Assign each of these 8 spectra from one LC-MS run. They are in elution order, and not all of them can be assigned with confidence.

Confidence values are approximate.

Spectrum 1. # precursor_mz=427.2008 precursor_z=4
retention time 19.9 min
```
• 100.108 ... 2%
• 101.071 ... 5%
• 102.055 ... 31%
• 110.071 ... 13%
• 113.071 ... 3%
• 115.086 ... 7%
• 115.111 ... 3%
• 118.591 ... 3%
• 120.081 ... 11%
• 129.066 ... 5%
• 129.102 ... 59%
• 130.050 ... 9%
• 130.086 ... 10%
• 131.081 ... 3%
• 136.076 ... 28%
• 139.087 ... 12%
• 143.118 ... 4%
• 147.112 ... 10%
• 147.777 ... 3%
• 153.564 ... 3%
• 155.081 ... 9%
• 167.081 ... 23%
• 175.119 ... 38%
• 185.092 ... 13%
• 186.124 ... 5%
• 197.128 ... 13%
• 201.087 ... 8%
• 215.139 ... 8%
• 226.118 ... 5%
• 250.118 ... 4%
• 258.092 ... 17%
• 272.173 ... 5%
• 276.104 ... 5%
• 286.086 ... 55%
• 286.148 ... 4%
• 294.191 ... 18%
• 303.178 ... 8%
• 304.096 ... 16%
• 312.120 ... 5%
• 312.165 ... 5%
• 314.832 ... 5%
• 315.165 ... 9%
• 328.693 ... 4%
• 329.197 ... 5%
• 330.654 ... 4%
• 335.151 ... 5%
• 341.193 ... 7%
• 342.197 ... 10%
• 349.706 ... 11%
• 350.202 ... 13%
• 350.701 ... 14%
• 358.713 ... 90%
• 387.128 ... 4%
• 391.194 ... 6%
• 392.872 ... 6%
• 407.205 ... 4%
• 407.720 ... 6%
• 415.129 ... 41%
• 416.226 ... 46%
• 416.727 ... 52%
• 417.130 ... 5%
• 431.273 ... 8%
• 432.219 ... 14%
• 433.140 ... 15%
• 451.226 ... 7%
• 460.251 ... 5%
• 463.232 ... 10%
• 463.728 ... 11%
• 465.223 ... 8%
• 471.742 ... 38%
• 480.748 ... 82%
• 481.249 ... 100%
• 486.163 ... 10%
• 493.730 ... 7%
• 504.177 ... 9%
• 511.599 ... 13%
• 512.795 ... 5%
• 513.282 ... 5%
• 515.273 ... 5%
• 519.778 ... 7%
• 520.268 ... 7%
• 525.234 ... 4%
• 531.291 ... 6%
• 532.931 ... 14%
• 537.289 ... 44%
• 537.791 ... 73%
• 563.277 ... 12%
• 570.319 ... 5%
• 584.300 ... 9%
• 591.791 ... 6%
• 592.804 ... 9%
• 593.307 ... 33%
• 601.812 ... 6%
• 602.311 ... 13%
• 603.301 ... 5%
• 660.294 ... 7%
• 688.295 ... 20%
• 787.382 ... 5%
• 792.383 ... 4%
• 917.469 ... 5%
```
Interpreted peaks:
| m/z | ion |
|---|---|
| 175.119 | y1 |
| 303.178 | y2 |
| 431.273 | y3 |
| 294.191 | y4++ |
| 358.713 | y5++ |
| 416.226 | y6++ |
| 480.748 | y7++ |
| 537.289 | y8++ |
| 601.812 | y9++ |
| 304.096 | b2 |
| 433.140 | b3 |
| 504.177 | b4 |
| 286.148 | y2-NH3 |
| 349.706 | y5-H2O++ |
| 350.202 | y5-NH3++ |
| 471.742 | y7-H2O++ |
| 592.804 | y9-H2O++ |
| 286.086 | b2-H2O |
| 415.129 | b3-H2O |
| 486.163 | b4-H2O |
| 276.104 | a2 |
| 201.087 | EA internal |
| 101.071 | immonium Q |
| 102.055 | immonium E |
| 481.249 | y7++ M+1 |
First choice: [+43.0058]-EMEAELEDERKQR (65%)
Observed mass: 1704.774 Da

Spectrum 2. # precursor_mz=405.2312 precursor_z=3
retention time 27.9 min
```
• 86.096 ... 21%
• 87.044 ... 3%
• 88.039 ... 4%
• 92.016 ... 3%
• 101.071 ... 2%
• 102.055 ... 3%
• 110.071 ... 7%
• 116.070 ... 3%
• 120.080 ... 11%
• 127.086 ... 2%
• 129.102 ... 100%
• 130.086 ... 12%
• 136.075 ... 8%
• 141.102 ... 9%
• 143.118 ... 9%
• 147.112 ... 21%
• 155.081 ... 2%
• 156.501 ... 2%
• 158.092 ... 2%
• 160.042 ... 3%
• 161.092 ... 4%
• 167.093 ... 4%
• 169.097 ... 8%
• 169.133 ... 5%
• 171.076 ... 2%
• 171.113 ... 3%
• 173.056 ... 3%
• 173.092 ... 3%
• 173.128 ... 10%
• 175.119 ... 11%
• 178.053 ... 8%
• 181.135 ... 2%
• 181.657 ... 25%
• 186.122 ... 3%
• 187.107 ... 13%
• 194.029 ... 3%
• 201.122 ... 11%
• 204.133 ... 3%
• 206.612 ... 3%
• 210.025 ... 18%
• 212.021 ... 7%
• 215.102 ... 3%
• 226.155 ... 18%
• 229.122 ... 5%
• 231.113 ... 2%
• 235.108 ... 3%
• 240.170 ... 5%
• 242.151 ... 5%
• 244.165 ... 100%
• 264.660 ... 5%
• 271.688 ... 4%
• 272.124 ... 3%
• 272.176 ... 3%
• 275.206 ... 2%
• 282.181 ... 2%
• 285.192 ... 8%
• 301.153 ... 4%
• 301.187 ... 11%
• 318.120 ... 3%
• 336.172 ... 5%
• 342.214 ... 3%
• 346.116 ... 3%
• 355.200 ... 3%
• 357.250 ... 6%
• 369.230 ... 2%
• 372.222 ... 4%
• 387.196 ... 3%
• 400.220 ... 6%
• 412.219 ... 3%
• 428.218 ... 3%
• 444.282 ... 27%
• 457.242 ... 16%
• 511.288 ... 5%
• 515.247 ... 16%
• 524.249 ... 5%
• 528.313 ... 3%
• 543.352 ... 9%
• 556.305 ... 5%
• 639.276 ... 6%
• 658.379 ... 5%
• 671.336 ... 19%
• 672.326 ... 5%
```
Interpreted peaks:
| m/z | ion |
|---|---|
| 147.112 | y1 |
| 244.165 | y2 |
| 357.250 | y3 |
| 444.282 | y4 |
| 543.352 | y5 |
| 272.176 | y5++ |
| 658.379 | y6 |
| 285.192 | b2 |
| 342.214 | b3 |
| 457.242 | b4 |
| 229.122 | b4++ |
| 556.305 | b5 |
| 671.336 | b6 |
| 336.172 | b6++ |
| 130.086 | y1-NH3 |
| 226.155 | y2-H2O |
| 129.102 | a1 |
| 528.313 | a5 |
| 169.097 | VS-H2O internal |
| 173.056 | GD internal |
| 173.128 | SL-CO internal |
| 186.122 | KG internal |
| 187.107 | VS internal |
| 201.122 | SL internal |
| 215.102 | DV internal |
| 272.124 | GDV internal |
| 301.153 | KGD internal |
| 400.220 | KGDV internal |
| 86.096 | immonium L/I |
| 88.039 | immonium D |
First choice: [+43.0058]-LKGDVDVSLPK (85%)
Mass error: +0.3 ppm | Bond coverage: 9 of 10 | Observed mass: 1212.672 Da

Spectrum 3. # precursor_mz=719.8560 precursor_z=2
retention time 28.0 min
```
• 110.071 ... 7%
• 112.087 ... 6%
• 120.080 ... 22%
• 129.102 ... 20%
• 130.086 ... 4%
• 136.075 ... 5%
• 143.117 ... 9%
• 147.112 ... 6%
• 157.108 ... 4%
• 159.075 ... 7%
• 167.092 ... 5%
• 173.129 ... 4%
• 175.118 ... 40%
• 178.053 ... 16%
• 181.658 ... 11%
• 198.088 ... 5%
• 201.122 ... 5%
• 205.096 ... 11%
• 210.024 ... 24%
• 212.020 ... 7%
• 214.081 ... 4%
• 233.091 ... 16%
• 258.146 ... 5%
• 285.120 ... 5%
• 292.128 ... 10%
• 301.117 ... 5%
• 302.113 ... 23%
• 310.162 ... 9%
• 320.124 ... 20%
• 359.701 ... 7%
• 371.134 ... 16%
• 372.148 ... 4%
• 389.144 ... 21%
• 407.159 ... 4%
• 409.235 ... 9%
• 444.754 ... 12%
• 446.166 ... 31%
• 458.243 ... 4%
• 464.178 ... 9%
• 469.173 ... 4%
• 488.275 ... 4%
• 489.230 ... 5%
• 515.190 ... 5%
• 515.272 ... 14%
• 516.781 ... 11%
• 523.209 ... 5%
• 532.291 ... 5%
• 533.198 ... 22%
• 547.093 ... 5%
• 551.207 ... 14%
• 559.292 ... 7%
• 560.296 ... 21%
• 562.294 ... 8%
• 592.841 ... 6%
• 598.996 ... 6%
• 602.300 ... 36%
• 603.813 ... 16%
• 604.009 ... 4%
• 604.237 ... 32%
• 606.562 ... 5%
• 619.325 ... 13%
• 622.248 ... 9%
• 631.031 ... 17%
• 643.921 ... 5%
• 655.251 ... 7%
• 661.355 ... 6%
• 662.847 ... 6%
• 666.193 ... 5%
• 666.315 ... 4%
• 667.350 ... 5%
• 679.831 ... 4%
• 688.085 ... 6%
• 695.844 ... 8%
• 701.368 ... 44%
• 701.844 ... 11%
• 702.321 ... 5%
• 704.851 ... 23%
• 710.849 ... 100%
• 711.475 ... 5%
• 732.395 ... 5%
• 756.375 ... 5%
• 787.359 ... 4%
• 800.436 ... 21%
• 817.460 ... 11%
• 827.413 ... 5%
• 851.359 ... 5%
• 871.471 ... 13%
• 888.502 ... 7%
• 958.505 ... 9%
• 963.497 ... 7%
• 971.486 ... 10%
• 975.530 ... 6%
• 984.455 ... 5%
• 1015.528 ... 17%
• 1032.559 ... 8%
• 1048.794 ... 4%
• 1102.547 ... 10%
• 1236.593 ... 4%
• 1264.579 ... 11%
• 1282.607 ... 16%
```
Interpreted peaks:
| m/z | ion |
|---|---|
| 175.118 | y1 |
| 532.291 | y5 |
| 619.325 | y6 |
| 359.701 | y7++ |
| 817.460 | y8 |
| 409.235 | y8++ |
| 888.502 | y9 |
| 444.754 | y9++ |
| 975.530 | y10 |
| 488.275 | y10++ |
| 1032.559 | y11 |
| 516.781 | y11++ |
| 560.296 | y12++ |
| 603.813 | y13++ |
| 233.091 | b2 |
| 320.124 | b3 |
| 407.159 | b4 |
| 464.178 | b5 |
| 551.207 | b6 |
| 622.248 | b7 |
| 1264.579 | b14 |
| 157.108 | y1-H2O |
| 458.243 | y4-NH3 |
| 515.272 | y5-NH3 |
| 602.300 | y6-NH3 |
| 701.368 | y7-NH3 |
| 800.436 | y8-NH3 |
| 871.471 | y9-NH3 |
| 958.505 | y10-NH3 |
| 1015.528 | y11-NH3 |
| 1102.547 | y12-NH3 |
| 302.113 | b3-H2O |
| 389.144 | b4-H2O |
| 446.166 | b5-H2O |
| 533.198 | b6-H2O |
| 604.237 | b7-H2O |
| 205.096 | a2 |
| 292.128 | a3 |
| 1236.593 | a14 |
| 710.849 | prec-H2O++ |
| 159.075 | SA internal |
| 258.146 | SAV internal |
| 112.087 | immonium R-NH3 |
| 120.080 | immonium F |
First choice: [+27.9949]-GFSSGSAVVSGGSRR (90%)
Mass error: +1.0 ppm | Bond coverage: 10 of 14 | Observed mass: 1437.697 Da

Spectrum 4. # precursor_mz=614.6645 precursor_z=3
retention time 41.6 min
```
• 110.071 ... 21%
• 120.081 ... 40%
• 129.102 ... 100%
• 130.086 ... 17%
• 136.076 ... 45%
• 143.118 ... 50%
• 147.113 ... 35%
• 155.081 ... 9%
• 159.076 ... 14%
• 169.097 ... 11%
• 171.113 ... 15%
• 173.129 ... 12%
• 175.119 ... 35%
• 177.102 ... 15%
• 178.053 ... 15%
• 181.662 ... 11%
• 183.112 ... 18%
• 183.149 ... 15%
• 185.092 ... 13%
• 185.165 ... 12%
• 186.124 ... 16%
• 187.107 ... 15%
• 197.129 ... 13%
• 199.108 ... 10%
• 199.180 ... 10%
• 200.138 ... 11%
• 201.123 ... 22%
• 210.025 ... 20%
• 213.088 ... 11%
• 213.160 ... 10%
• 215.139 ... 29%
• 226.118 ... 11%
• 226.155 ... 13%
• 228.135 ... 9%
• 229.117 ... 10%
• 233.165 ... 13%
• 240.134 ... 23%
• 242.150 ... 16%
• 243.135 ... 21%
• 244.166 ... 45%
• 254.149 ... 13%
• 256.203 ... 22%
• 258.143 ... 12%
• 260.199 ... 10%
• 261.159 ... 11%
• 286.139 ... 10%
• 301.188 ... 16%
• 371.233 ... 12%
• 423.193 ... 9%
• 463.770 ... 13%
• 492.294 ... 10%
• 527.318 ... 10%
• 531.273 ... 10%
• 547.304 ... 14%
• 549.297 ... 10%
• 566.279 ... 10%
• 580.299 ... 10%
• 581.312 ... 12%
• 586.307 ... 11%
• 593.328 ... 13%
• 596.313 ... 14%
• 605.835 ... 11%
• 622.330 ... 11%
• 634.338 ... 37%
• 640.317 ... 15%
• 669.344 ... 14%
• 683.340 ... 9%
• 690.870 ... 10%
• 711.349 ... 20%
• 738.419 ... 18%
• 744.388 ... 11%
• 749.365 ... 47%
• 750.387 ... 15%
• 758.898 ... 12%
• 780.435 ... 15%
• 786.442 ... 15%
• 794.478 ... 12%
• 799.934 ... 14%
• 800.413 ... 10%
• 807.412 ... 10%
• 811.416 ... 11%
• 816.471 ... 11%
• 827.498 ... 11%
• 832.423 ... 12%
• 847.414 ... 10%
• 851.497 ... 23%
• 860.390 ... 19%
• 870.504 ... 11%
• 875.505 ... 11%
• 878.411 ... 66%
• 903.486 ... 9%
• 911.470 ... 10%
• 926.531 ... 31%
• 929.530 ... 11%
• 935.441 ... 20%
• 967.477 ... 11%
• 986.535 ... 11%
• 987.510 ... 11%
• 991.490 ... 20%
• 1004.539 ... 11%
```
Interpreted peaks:
| m/z | ion |
|---|---|
| 175.119 | y1 |
| 547.304 | y4 |
| 634.338 | y5 |
| 749.365 | y6 |
| 878.411 | y7 |
| 991.490 | y8 |
| 286.139 | b2 |
| 527.318 | b4 |
| 738.419 | b7 |
| 851.497 | b8 |
| 860.390 | y7-H2O |
| 199.108 | b3-NH3++ |
| 596.313 | b11-NH3++ |
| 129.102 | a1 |
| 258.143 | a2 |
| 228.135 | GGI internal |
First choice: [+57.0215]-VEKIPGGIIEDSC[+57.0215]VLR (35%) or VE[+57.0215]KIPGGIIEDSC[+57.0215]VLR (30%) or VEK[+57.0215]IPGGIIEDSC[+57.0215]VLR (10%)
The peaks do not settle the modification site.
Observed mass: 1840.972 Da

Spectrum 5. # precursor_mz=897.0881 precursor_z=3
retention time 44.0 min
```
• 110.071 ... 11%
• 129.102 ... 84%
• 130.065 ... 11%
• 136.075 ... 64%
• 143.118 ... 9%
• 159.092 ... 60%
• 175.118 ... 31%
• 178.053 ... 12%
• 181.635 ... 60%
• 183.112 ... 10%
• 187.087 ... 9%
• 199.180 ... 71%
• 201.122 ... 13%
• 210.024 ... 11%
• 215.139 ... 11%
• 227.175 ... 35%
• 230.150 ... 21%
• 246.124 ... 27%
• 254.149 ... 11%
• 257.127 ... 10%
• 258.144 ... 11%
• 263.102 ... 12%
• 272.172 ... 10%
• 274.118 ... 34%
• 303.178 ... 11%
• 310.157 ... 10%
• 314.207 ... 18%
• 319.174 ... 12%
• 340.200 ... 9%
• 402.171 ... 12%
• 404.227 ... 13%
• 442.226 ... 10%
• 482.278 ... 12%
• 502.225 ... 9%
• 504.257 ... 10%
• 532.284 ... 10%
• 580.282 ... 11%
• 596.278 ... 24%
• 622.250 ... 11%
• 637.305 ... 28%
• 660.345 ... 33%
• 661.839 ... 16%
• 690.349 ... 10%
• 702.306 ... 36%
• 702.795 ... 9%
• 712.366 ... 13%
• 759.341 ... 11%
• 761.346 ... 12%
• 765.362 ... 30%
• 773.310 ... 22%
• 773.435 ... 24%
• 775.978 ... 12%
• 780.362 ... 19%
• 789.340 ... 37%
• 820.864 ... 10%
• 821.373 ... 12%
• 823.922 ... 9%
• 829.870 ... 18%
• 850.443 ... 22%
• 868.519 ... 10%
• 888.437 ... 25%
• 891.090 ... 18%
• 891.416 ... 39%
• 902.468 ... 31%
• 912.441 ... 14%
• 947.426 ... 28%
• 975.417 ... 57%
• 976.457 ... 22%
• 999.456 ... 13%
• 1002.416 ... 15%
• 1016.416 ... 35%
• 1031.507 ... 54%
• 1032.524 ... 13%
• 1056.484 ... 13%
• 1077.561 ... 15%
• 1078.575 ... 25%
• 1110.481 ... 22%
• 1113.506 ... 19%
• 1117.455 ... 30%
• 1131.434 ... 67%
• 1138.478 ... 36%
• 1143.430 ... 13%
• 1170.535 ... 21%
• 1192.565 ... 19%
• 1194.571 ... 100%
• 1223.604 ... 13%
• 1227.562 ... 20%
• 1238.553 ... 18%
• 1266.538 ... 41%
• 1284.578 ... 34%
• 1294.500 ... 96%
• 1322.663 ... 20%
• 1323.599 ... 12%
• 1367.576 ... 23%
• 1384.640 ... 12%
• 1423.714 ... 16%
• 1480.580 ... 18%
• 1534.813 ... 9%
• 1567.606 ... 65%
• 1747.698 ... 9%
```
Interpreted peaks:
| m/z | ion |
|---|---|
| 175.118 | y1 |
| 303.178 | y3 |
| 404.227 | y4 |
| 532.284 | y5 |
| 660.345 | y6 |
| 773.435 | y7 |
| 902.468 | y8 |
| 1031.507 | y9 |
| 1194.571 | y10 |
| 1322.663 | y11 |
| 661.839 | y11++ |
| 1423.714 | y12 |
| 712.366 | y12++ |
| 502.225 | b4 |
| 702.306 | b6 |
| 789.340 | b7 |
| 975.417 | b8 |
| 1138.478 | b9 |
| 1266.538 | b10 |
| 1367.576 | b11 |
| 829.870 | b13++ |
| 820.864 | b13-H2O++ |
| 821.373 | b13-NH3++ |
| 761.346 | a7 |
| 947.426 | a8 |
| 1110.481 | a9 |
| 891.090 | prec-H2O+++ |
| 891.416 | prec-NH3+++ |
| 136.075 | immonium Y |
| 159.092 | immonium W |
First choice: S[+27.9949]RTEAESWYQTKYEELQQTAGR (40%) or SRT[+27.9949]EAESWYQTKYEELQQTAGR (20%) or [+27.9949]-SRTEAESWYQTKYEELQQTAGR (20%)
The peaks do not settle the modification site.
Observed mass: 2688.242 Da

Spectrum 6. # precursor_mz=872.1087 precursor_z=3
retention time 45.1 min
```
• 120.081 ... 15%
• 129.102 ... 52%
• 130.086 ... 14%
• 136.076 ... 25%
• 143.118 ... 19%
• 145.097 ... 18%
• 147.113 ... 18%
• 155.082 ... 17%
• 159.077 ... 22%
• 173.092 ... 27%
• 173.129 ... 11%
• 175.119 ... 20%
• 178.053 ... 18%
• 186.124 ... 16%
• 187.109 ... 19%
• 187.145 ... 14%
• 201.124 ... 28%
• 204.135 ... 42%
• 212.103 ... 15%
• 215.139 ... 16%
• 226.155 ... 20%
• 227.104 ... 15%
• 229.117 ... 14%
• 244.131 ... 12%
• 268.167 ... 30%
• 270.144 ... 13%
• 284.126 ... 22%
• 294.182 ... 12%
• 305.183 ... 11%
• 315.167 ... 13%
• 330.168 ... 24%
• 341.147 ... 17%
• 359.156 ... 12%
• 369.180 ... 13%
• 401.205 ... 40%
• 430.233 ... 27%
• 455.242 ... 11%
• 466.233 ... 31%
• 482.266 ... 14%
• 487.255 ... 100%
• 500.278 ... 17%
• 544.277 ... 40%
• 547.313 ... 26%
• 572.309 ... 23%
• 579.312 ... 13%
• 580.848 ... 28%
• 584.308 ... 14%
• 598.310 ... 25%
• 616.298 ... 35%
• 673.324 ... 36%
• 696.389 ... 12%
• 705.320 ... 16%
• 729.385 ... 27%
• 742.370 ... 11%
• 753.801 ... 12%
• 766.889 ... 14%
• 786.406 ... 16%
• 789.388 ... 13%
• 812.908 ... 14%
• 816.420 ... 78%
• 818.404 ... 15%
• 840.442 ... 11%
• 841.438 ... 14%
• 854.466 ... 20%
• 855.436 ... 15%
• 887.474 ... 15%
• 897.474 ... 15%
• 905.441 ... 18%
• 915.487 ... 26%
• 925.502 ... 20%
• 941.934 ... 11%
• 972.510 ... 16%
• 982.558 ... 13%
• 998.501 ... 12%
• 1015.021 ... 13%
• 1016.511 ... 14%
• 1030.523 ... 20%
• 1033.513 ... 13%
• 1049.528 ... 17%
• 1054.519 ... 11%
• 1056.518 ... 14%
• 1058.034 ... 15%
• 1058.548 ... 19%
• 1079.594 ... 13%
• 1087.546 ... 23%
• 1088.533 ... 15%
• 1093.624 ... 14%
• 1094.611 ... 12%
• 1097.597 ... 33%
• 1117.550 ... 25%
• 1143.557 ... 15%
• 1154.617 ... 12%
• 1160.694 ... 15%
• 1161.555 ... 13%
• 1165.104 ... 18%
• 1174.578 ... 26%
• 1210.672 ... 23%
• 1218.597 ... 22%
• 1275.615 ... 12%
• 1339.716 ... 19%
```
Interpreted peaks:
| m/z | ion |
|---|---|
| 147.113 | y1 |
| 204.135 | y2 |
| 430.233 | y4 |
| 487.255 | y5 |
| 244.131 | y5++ |
| 616.298 | y6 |
| 729.385 | y7 |
| 816.420 | y8 |
| 915.487 | y9 |
| 1087.546 | y10 |
| 544.277 | y10++ |
| 1174.578 | y11 |
| 1275.615 | y12 |
| 1058.034 | y20++ |
| 1165.104 | y22++ |
| 173.092 | b2 |
| 401.205 | b4 |
| 500.278 | b5 |
| 982.558 | b10 |
| 1097.597 | b11 |
| 1210.672 | b12 |
| 1339.716 | b13 |
| 129.102 | y1-H2O |
| 130.086 | y1-NH3 |
| 186.124 | y2-H2O |
| 187.109 | y2-NH3 |
| 315.167 | y3-H2O |
| 897.474 | y9-H2O |
| 1049.528 | y20-NH3++ |
| 155.082 | b2-H2O |
| 268.167 | b3-H2O |
| 482.266 | b5-H2O |
| 1079.594 | b11-H2O |
| 841.438 | b16-H2O++ |
| 145.097 | a2 |
| 173.129 | SL-CO internal |
| 187.145 | TI-CO internal |
| 201.124 | SL internal |
| 215.139 | TI internal |
| 226.155 | PK internal |
| 227.104 | PE internal |
| 284.126 | EGP internal |
| 330.168 | TID internal |
| 341.147 | GPEG internal |
| 359.156 | SD[+57.0215]V internal |
First choice: ATIDVSGPKLDIETSD[+57.0215]VSLEGPEGK (60%) or ATIDVSGPKLDIE[+57.0215]TSDVSLEGPEGK (10%)
The peaks do not settle the modification site.
Observed mass: 2613.304 Da

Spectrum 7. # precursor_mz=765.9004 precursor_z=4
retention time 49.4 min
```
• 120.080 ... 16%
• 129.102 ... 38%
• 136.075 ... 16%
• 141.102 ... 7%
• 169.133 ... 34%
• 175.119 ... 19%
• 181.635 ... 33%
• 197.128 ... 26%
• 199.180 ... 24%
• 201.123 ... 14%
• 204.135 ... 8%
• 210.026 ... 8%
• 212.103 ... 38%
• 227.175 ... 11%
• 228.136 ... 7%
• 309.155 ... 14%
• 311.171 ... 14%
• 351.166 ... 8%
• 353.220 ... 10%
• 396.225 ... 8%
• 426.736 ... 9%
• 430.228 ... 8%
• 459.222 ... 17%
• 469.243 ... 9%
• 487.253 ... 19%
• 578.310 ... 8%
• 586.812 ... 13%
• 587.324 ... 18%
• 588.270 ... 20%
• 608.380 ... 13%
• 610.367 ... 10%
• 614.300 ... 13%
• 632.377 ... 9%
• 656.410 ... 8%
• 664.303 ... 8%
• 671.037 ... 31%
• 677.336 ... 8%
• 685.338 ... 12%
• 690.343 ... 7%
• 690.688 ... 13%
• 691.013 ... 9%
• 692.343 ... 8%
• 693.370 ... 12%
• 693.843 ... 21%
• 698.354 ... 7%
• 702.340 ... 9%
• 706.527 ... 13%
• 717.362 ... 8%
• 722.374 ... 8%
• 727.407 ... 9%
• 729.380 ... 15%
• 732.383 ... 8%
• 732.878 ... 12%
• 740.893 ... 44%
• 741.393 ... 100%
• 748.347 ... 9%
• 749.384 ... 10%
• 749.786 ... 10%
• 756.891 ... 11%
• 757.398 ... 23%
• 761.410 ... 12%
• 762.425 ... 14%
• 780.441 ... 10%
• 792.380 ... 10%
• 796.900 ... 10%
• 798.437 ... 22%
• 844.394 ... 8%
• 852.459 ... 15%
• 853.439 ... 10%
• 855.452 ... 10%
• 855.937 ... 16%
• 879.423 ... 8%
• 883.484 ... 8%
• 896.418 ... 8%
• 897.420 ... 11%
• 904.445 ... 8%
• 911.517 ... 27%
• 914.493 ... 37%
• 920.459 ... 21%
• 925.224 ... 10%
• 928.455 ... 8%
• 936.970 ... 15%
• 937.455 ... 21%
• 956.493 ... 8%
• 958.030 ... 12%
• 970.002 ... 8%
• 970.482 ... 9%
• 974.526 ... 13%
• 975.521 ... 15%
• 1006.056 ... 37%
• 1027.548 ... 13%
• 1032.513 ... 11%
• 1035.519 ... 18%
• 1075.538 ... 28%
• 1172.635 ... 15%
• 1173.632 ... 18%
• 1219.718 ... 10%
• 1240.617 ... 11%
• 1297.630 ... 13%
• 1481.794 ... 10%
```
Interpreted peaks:
| m/z | ion |
|---|---|
| 204.135 | y2 |
| 430.228 | y4 |
| 487.253 | y5 |
| 729.380 | y7 |
| 844.394 | y8 |
| 1240.617 | y11 |
| 1297.630 | y12 |
| 855.937 | y16++ |
| 920.459 | y17++ |
| 970.002 | y18++ |
| 1075.538 | y20++ |
| 717.362 | y20+++ |
| 727.407 | b7 |
| 798.437 | b8 |
| 911.517 | b9 |
| 129.102 | y1-H2O |
| 469.243 | y5-H2O |
| 780.441 | b8-H2O |
| 761.410 | prec-H2O++++ |
First choice: VKGDVDLALPNVEGDLKGPE[+57.0215]IDIEGPEGK (25%) or VKGDVDLALPNVEGD[+57.0215]LKGPEIDIEGPEGK (5%) or VKGDVDLALPNVEGDLKGPEID[+57.0215]IEGPEGK (5%)
The peaks do not settle the modification site.
Observed mass: 3059.572 Da

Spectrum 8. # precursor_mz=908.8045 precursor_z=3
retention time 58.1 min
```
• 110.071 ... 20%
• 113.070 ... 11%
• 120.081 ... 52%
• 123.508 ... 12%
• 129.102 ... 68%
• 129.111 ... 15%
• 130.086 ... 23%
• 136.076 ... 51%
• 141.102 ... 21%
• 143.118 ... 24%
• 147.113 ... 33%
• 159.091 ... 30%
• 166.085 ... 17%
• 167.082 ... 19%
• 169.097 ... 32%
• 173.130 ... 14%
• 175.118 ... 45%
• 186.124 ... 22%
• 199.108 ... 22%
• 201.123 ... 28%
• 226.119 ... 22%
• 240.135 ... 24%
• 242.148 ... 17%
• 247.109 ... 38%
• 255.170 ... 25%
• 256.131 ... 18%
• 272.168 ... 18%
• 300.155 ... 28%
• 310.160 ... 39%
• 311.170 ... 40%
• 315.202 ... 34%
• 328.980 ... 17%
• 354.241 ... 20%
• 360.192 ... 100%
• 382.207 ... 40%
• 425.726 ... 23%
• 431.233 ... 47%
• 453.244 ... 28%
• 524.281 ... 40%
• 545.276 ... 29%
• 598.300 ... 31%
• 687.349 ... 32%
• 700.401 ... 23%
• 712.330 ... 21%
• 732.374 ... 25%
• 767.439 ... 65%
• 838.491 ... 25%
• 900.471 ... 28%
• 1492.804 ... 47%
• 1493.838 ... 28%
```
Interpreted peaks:
| m/z | ion |
|---|---|
| 147.113 | y1 |
| 315.202 | y3 |
| 767.439 | y9 |
| 838.491 | y10 |
| 1492.804 | y18 |
| 247.109 | b2 |
| 360.192 | b3 |
| 431.233 | b4 |
| 129.102 | y1-H2O |
| 130.086 | y1-NH3 |
| 201.123 | y2-NH3 |
| 712.330 | b7-H2O |
| 240.135 | AAP internal |
| 256.131 | PSA internal |
| 300.155 | LAD internal |
| 311.170 | AAAP internal |
| 382.207 | PAAAA internal |
| 453.244 | PAAAAA internal |
| 545.276 | PSAFAA internal |
| 120.081 | immonium F |
First choice: [+27.9949]-AFLADPSAFAAAAPAAAATTAAPAAAAAPAK (40%)
Observed mass: 2723.392 Da

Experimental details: The sample was taken from Mus musculus. The sample: material: keratinocytes; genotype: Cre-inducible TurboID-MAP3K1 transgenic. The protease used was trypsin. The spectra come from Orbitrap Eclipse, and fragmentation was by HCD.